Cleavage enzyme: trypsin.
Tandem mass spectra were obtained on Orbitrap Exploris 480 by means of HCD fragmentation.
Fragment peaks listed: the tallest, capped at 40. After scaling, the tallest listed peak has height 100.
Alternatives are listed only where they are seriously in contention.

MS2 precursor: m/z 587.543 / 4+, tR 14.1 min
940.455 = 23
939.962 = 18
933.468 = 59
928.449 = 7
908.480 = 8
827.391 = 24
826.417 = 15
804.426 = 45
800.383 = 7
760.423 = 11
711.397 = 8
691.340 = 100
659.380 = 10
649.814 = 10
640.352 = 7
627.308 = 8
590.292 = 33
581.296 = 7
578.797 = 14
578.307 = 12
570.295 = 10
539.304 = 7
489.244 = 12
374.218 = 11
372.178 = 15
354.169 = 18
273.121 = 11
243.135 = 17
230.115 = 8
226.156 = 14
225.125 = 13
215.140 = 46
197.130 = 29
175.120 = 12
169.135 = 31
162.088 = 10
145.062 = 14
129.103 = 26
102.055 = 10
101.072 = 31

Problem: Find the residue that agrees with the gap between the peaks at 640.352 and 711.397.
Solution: The distance between the peaks is 71.045, which fits the residue mass of alanine (A), 71.037.

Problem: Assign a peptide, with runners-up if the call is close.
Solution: SGQPVPKPEEPM(ox)DLDATQVHR (99%)

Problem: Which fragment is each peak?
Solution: Q immonium 101.072, y14^2 827.391, y16^2 939.962, y7 826.417, b2 145.062, y1 175.120, b3 273.121, y11^2 649.814, E immonium 102.055, y6 711.397, y4 539.304, y5 640.352
Looks chimeric with: EIEITTDAQR, charge 2, m/z 588.30; its peaks: b2 243.135, b3 372.178, y3 374.218, y4 489.244, y5 590.292, y6 691.340, y7 804.426, y8 933.468